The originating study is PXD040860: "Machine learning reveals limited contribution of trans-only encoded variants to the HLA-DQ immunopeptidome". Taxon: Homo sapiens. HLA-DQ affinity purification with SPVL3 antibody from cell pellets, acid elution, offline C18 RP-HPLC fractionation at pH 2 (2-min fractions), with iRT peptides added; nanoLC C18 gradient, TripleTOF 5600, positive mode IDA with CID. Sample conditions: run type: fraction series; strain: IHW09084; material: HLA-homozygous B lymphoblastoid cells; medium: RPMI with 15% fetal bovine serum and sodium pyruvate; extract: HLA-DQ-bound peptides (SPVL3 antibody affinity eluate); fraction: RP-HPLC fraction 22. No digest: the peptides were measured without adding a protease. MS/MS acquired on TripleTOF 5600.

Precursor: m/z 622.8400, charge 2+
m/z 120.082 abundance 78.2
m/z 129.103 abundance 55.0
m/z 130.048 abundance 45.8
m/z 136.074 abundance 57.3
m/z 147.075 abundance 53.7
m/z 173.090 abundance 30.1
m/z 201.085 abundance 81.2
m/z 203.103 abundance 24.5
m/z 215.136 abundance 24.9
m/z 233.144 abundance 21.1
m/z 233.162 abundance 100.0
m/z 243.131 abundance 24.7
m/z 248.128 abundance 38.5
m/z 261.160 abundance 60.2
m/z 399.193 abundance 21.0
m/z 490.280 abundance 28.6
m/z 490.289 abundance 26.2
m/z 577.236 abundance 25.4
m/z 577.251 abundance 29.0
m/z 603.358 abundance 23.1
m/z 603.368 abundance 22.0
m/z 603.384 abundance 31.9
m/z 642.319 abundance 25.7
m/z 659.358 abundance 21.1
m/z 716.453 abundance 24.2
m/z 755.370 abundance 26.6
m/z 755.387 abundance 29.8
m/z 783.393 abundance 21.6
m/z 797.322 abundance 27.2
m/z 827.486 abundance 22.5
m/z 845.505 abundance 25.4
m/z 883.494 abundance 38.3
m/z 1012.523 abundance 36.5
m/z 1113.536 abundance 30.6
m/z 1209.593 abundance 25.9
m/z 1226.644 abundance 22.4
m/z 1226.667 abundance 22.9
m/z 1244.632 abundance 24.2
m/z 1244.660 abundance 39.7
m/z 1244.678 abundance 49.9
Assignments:
173.090: a2
201.085: b2
215.136: y2-H2O
490.289: y4
603.368: y5
642.319: b6
716.453: y6
755.387: b7
827.486: y7-H2O
845.505: y7
883.494: b8
1012.523: b9
Interpretation: AEAQELLKETL
How sure: 99%
Modified residues: none
Formula: C54H93N13O20
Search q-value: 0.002
Taxon: Homo sapiens
Precursor neutral mass: 1243.665 Da
Order taken from the database: A1-E2, A3-Q4, T10-L11